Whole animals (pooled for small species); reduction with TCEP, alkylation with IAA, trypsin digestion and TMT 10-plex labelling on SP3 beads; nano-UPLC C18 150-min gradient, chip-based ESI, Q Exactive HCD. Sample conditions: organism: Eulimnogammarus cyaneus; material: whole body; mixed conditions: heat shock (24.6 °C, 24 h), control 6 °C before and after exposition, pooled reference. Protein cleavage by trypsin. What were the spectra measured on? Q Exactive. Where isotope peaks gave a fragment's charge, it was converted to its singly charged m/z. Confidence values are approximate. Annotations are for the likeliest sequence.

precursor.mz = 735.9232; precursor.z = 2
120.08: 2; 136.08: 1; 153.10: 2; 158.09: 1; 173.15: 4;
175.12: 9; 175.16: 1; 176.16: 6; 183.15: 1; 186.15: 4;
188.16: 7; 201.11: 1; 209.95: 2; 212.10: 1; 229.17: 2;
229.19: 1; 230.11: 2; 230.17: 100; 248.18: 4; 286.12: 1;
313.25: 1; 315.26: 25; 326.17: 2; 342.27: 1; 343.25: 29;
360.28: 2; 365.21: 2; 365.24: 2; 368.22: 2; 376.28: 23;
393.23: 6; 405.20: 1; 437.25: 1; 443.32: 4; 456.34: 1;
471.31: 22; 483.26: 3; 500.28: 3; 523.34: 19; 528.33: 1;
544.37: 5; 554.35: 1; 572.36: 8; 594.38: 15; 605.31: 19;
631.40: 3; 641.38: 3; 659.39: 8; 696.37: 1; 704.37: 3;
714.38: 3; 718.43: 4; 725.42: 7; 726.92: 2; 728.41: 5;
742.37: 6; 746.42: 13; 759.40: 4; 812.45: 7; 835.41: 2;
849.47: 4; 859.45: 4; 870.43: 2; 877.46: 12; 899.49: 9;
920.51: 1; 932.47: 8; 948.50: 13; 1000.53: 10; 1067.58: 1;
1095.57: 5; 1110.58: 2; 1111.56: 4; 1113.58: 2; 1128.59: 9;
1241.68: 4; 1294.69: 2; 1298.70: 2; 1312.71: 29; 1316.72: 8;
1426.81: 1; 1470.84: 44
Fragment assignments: cleaved tag = 230.17 | precursor = 1470.84 | b1 = 343.25 | a1 = 315.26 | y1 = 376.28 | b2 = 471.31 | y2 = 523.34 | y3 = 594.38 | b7 = 948.50 | b6 = 877.46 | y7 = 1000.53 | y8 = 1128.59 | y6 = 899.49 | b3 = 572.36 | b4 = 659.39 | y5 = 812.45 | a3 = 544.37 | b8 = 1095.57 | b6-H2O = 859.45 | a2 = 443.32 | a6 = 849.47 | y8-NH3 = 1111.56 | b4-H2O = 641.38 | a4 = 631.40 | imm. F = 120.08 | y8-H2O = 1110.58 | precursor-H2O++ = 726.92 | internal QT = 230.11 | a8 = 1067.58 | internal QT-H2O = 212.10 | a7 = 920.51 | b3-H2O = 554.35
What it could be:
1. [+229.1629]-IQTSAM[+15.9949]AFK[+229.1629] (confidence 99%)
PTMs: a TMT 6/10/11-plex tag on the N-terminus, oxidation on M6 and a TMT 6/10/11-plex tag on K9 | Calculated mass: 1469.8318 Da | Precursor error: +0.0 ppm | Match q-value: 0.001 | Precursor neutral mass: 1469.832 Da | Residues whose order the peaks leave open: A5-M6